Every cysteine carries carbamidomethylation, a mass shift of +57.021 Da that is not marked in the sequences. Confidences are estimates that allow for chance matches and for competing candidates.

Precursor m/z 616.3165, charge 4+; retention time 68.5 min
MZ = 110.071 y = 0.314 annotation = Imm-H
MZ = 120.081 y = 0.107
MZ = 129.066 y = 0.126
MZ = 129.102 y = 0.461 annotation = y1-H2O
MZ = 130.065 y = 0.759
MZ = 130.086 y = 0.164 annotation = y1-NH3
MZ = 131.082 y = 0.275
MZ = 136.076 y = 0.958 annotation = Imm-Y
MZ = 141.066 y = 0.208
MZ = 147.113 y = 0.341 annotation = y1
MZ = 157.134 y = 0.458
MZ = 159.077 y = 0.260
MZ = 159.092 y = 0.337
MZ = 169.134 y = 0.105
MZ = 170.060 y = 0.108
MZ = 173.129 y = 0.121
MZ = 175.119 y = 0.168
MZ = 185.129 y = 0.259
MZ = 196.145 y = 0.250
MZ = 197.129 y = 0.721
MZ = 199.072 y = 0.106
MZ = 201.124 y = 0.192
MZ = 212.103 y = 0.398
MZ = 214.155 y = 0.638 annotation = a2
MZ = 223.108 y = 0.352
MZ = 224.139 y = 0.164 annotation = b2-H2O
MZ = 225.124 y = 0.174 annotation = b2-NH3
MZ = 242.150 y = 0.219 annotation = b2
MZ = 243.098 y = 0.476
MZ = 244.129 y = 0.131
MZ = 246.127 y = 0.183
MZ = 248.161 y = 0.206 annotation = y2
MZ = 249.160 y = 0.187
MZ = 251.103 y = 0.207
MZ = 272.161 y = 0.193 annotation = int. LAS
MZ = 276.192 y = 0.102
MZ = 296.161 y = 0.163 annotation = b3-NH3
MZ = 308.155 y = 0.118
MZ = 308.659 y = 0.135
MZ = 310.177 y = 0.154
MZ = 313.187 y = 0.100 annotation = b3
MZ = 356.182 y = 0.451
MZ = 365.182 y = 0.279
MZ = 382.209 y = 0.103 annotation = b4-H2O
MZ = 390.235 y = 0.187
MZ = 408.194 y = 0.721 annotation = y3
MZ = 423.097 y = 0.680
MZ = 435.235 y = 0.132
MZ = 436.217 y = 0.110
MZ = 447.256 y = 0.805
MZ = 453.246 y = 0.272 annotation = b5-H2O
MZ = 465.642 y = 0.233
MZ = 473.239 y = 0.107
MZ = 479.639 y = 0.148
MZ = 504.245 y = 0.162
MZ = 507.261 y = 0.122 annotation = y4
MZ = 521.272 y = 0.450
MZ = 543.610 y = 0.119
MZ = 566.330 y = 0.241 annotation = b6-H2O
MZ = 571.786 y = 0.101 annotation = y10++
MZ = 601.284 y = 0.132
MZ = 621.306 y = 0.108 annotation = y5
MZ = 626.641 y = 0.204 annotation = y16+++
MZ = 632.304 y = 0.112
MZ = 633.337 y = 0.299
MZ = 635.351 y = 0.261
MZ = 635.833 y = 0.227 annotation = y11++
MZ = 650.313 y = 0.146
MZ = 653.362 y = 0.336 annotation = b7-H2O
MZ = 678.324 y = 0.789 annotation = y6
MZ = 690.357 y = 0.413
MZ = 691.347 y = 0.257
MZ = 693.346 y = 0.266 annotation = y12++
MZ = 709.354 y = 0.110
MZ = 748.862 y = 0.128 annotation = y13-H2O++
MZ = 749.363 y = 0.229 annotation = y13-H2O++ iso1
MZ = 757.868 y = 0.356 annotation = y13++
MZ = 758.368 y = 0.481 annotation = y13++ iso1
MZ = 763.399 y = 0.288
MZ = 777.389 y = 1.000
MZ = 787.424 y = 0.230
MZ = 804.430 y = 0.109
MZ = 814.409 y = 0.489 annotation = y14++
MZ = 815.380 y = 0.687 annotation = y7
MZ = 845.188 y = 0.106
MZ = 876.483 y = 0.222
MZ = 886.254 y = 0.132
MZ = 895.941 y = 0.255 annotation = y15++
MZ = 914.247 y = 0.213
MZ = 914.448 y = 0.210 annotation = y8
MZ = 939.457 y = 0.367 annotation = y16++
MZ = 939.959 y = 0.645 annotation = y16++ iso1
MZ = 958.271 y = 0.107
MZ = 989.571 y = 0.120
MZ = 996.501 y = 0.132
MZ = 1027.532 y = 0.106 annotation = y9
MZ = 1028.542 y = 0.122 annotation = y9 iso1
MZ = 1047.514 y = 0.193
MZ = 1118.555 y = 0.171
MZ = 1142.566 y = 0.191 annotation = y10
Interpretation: QLASALSYLEDKDLVHGNVCTK picked at isotope +1
Confidence: 0.90
Molecular formula: C106H173N29O36S; Organism: Homo sapiens

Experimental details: The sample originates from Homo sapiens. Recorded for this sample: clinical group: histologically normal; time: adult; material: natural killer cells; extract: SDS-PAGE gel protein fractionation; method: gel fractionation, LTQ Orbitrap Elite; fraction: 07. Digestion enzyme: trypsin. The fragments were produced by HCD.